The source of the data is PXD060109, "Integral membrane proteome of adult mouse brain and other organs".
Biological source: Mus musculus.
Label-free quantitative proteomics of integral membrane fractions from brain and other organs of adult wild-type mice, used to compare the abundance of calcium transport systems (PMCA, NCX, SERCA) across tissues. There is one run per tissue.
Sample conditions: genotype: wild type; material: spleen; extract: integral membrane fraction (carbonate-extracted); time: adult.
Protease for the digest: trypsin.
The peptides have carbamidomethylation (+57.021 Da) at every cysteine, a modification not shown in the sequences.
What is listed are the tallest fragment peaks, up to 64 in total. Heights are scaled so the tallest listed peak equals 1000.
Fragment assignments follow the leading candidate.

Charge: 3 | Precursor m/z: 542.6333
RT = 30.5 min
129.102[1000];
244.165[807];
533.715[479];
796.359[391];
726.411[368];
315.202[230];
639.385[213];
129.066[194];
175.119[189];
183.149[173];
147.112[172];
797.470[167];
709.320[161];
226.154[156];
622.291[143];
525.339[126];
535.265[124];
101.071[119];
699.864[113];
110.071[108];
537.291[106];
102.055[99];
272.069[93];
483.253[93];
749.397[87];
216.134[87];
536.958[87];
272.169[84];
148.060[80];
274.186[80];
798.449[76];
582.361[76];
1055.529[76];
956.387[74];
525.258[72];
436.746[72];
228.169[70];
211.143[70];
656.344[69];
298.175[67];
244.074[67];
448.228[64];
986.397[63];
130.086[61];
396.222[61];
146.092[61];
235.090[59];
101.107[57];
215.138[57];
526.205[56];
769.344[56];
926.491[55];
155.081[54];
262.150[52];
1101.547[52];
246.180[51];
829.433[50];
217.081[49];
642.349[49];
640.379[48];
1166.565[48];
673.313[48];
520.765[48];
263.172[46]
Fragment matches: y1+ 147.112, y2+ 244.165, y5+ 525.339, y5++ 263.172, y6+ 582.361, y7+ 639.385, y8+ 726.411, y10+ 926.491, y11+ 1055.529, y14++ 699.864, y15++ 749.397, b2+ 228.169, b3+ 315.202, b7+ 829.433, b11+ 1101.547, b13++ 656.344, y1-H2O+ 129.102, y1-NH3+ 130.086, y2-H2O+ 226.154, y12-NH3+ 1166.565, b2-NH3+ 211.143, b3-NH3+ 298.175, a1+ 101.107, precursor-NH3+++ 536.958, Imm-Q 101.071, Imm-E 102.055, precursor-NH3+++ 13C 537.291
First choice: KVSKQEEASGGPLAPK, probability 99%
Molecular formula: C70H120N20O24; Explained intensity: 54%; Bonds covered: 13 of 15; From protein: Vasodilator-stimulated phosphoprotein (Vasp, P70460); Species: Mus musculus; Precursor neutral mass: 1624.878 Da